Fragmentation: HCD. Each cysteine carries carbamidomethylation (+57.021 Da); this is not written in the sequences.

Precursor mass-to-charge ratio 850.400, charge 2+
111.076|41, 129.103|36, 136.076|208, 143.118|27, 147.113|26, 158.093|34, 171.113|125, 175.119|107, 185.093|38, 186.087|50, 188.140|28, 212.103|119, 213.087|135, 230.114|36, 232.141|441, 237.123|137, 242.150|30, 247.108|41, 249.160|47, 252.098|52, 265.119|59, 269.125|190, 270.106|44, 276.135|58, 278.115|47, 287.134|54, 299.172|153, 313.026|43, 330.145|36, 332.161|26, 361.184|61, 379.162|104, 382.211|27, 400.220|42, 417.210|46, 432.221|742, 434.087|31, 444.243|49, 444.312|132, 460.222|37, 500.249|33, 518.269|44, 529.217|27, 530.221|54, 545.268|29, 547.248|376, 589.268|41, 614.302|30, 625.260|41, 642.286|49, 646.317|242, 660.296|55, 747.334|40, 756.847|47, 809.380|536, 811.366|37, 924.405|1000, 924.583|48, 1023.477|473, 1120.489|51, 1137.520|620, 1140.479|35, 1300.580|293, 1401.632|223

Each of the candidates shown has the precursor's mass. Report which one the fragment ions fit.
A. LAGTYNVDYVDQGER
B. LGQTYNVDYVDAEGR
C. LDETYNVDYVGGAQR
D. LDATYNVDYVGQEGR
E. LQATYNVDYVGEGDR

B - LGQTYNVDYVDAEGR.

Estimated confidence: high
Explained peaks:
| m/z | ion |
|---|---|
| 136.076 | immonium Y |
| 143.118 | a_2 |
| 158.093 | y_1-NH3 |
| 171.113 | b_2 |
| 175.119 | y_1 |
| 186.087 | internal GQ |
| 212.103 | internal QT-H2O |
| 230.114 | internal QT |
| 232.141 | y_2 |
| 237.123 | internal TY-CO |
| 247.108 | internal TY-H2O |
| 265.119 | internal TY |
| 269.125 | internal GQT-H2O |
| 278.115 | internal YN |
| 287.134 | internal GQT |
| 299.172 | b_3 |
| 361.184 | y_3 |
| 379.162 | internal TYN |
| 382.211 | b_4-H2O |
| 400.220 | b_4 |
| 432.221 | y_4 |
| 530.221 | y_5-NH3 |
| 545.268 | b_5-H2O |
| 547.248 | y_5 |
| 642.286 | y_11-NH3 2+ |
| 646.317 | y_6 |
| 660.296 | b_6-NH3 |
| 809.380 | y_7 |
| 924.405 | y_8 |
| 1023.477 | y_9 |
| 1120.489 | y_10-NH3 |
| 1137.520 | y_10 |
| 1300.580 | y_11 |
| 1401.632 | y_12 |